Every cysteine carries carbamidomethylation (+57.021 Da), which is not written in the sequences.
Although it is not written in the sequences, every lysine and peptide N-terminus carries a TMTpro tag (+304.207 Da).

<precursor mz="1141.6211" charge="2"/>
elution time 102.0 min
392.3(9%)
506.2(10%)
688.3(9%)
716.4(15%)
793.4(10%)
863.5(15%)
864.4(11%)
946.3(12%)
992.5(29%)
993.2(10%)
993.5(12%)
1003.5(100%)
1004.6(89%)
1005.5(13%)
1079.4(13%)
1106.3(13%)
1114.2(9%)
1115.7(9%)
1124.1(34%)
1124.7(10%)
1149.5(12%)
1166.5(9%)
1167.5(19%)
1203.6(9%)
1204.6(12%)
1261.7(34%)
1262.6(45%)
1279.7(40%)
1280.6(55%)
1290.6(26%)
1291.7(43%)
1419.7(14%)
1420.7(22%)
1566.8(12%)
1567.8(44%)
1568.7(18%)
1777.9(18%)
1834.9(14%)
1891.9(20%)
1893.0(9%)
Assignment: SGGPIFESSIPLSVFGIDR (0.99)
Elemental formula: C98[13C]7H165N23[15N]2O31 | Theoretical neutral mass: 2281.2279 Da | Share of listed intensity explained: 39% | Cleavages seen: 9 of 18 | Measured neutral mass: 2281.228 Da
Assigned peaks:
793.4 y7
1003.5 y9 +PL
1203.6 y11 +SI
1290.6 y12 +S
1419.7 y13 +E
1566.8 y14 +F
392.3 b1 +S
506.2 b3 +GG
716.4 b5 +PI
863.5 b6 +F
992.5 b7 +E
1079.4 b8 +S
1166.5 b9 +S
1279.7 b10 +I
1261.7 b10-H2O
688.3 y6-H2O or a5

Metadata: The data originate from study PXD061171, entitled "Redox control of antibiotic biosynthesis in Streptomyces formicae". Organism: Streptomyces formicae. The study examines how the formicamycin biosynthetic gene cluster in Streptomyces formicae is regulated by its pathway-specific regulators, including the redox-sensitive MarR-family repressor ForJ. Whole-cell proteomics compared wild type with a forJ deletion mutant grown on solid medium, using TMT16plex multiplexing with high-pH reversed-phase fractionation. Sample conditions: material: whole-cell biomass; medium: SFM agar; time: 5 days growth. The proteins underwent trypsin digestion. Instrument: Orbitrap Eclipse; fragmentation: CID. MS2 resolution: low (0.5 m/z tolerance).